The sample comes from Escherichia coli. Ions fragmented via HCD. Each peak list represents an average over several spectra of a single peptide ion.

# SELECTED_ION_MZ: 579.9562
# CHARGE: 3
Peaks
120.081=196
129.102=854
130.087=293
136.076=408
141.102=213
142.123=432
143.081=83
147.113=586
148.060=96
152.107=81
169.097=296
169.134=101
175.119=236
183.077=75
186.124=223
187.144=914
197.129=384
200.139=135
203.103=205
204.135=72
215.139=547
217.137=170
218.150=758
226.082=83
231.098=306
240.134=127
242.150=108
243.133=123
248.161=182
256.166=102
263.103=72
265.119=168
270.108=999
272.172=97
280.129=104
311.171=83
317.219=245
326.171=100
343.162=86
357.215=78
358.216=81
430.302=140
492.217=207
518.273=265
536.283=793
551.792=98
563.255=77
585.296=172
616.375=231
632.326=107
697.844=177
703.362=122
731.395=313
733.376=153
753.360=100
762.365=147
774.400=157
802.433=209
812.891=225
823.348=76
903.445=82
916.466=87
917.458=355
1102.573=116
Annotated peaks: 129.10 (y1-H2O) | 130.09 (y1-NH3) | 136.08 (Y immonium) | 147.11 (y1) | 187.14 (a2) | 197.13 (b2-H2O) | 200.14 (y2-H2O) | 215.14 (b2) | 218.15 (y2) | 317.22 (y3) | 326.17 (b3-H2O) | 430.30 (y4) | 551.79 (y10^2+) | 697.84 (y12^2+) | 753.36 (y13-H2O^2+) | 762.37 (y13^2+) | 812.89 (y14^2+) | 916.47 (y9) | 1102.57 (y10)
Match: ITEYEK[Carboxymethyl]DANGELVAK
Posterior probability: 99%
PTMs: carboxymethylation on K6; Monoisotopic mass: 1736.8469 Da; Intensity explained: 42%; Protein: DNA-directed RNA polymerase subunit beta' (rpoC, P0A8T7); Organism: Escherichia coli; Order not fixed by the main ion series: Y4-E5, D7-E11